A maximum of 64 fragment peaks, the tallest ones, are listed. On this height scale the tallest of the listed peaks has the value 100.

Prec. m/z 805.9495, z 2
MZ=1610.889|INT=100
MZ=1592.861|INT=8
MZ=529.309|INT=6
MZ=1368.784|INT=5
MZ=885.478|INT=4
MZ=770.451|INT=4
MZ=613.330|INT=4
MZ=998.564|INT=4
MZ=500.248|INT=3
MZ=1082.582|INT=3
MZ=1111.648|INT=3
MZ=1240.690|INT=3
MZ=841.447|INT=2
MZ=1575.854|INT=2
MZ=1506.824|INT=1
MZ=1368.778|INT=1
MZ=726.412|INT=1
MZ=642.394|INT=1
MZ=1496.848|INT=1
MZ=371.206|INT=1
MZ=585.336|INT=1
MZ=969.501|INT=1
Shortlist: {"NQKEIIDQIPEKR": "near certain"}
Molecular formula: C69H119N21O23; Calculated monoisotopic mass: 1609.8788 Da; Mass error: +3.5 ppm; Cleavages seen: 9 of 12; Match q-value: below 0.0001; Measured neutral mass: 1609.884 Da
Labelled peaks: precursor (1610.889), y4 (529.309), y11 (1368.784), y7 (885.478), y6 (770.451), b5 (613.330), y8 (998.564), b4 (500.248), b9 (1082.582), y9 (1111.648), y10 (1240.690), b7 (841.447), b6 (726.412), y5 (642.394), y12 (1496.848), b3 (371.206), a5 (585.336), b8 (969.501)

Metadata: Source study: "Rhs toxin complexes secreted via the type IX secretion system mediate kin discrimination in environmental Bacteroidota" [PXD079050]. organism=Chryseobacterium nematophagum. Recorded for this sample: material: culture supernatant (secreted proteins); genotype: wild type; time: overnight culture; extract: TCA precipitation. Proteins were cut into peptides with trypsin. Analysis was carried out on timsTOF HT.